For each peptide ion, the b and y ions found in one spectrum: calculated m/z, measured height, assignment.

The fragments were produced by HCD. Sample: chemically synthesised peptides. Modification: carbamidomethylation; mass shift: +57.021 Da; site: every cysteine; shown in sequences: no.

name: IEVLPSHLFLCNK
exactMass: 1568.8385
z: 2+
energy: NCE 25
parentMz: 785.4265
mass: [147.113, 243.134, 261.156, 342.202, 421.186, 455.286, 534.270, 558.287, 614.829, 664.363, 681.339, 728.884, 776.430, 794.423, 889.514, 931.482, 1018.514, 1036.583, 1115.567, 1149.667, 1228.651, 1309.697, 1327.719, 1423.740]
abundance: [3, 39, 6, 73, 8, 14, 6, 33, 23, 24, 8, 9, 8, 5, 4, 4, 7, 4, 100, 5, 11, 4, 10, 1]
ann: ["y1+", "b2+", "y2+", "b3+", "y3+", "b4+", "y4+", "y9++", "y10++", "y11++", "y5+", "y12++", "b7+", "y6+", "b8+", "y7+", "y8+", "b9+", "y9+", "b10+", "y10+", "b11+", "y11+", "b12+"]

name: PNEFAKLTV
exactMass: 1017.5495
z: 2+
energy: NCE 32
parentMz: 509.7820
mass: [118.086, 212.103, 219.134, 332.218, 341.146, 344.177, 400.719, 451.243, 460.313, 488.214, 531.350, 559.251, 678.419, 687.346, 800.430, 807.461, 901.478, 921.504]
abundance: [27, 100, 82, 6, 65, 2, 11, 20, 35, 25, 39, 35, 29, 27, 18, 24, 8, 37]
ann: ["y1+", "b2+", "y2+", "y3+", "b3+", "b6++", "b7++", "b8++", "y4+", "b4+", "y5+", "b5+", "y6+", "b6+", "b7+", "y7+", "b8+", "y8+"]

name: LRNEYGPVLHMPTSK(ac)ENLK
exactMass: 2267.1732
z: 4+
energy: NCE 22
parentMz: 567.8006
mass: [147.113, 337.198, 338.674, 367.185, 380.714, 415.711, 437.561, 479.764, 503.282, 512.613, 513.278, 531.620, 590.317, 613.814, 655.837, 670.356, 673.388, 676.341, 719.890, 733.363, 754.888, 760.420, 768.416, 796.927, 798.404, 878.459, 958.520]
abundance: [4, 2, 11, 24, 9, 3, 4, 11, 8, 100, 39, 30, 5, 4, 11, 25, 3, 28, 22, 50, 4, 13, 83, 82, 3, 4, 8]
ann: ["y1+", "y5++", "b5++", "b6++", "y6++", "b7++", "b11+++", "y8++", "y4+", "y13+++", "b4+", "y14+++", "b10++", "y10++", "b11++", "y11++", "y5+", "b5+", "y12++", "b6+", "b13++", "y6+", "y13++", "y14++", "b14++", "y15++", "y8+"]

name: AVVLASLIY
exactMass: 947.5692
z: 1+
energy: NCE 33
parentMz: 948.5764
mass: [171.113, 270.181, 295.165, 383.265, 454.302, 541.334, 654.419]
abundance: [18, 100, 10, 68, 42, 35, 13]
ann: ["b2+", "b3+", "y2+", "b4+", "b5+", "b6+", "b7+"]

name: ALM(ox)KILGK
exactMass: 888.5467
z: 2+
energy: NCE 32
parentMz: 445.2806
mass: [147.113, 185.128, 204.134, 279.702, 317.218, 332.164, 353.220, 409.762, 430.302, 460.259, 558.397, 573.343, 686.427, 705.433, 743.448, 818.517]
abundance: [40, 87, 100, 2, 71, 22, 71, 82, 49, 10, 53, 19, 7, 68, 3, 4]
ann: ["y1+", "b2+", "y2+", "y5++", "y3+", "b3+", "y6++", "y7++", "y4+", "b4+", "y5+", "b5+", "b6+", "y6+", "b7+", "y7+"]

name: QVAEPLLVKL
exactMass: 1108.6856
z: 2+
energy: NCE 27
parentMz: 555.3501
mass: [132.102, 228.134, 260.197, 299.171, 341.747, 359.265, 428.214, 472.349, 489.803, 585.433, 682.486, 751.435, 811.529, 850.503, 882.566, 981.634]
abundance: [4, 22, 41, 5, 24, 13, 5, 9, 5, 2, 100, 5, 13, 8, 67, 5]
ann: ["y1+", "b2+", "y2+", "b3+", "y6++", "y3+", "b4+", "y4+", "b9++", "y5+", "y6+", "b7+", "y7+", "b8+", "y8+", "y9+"]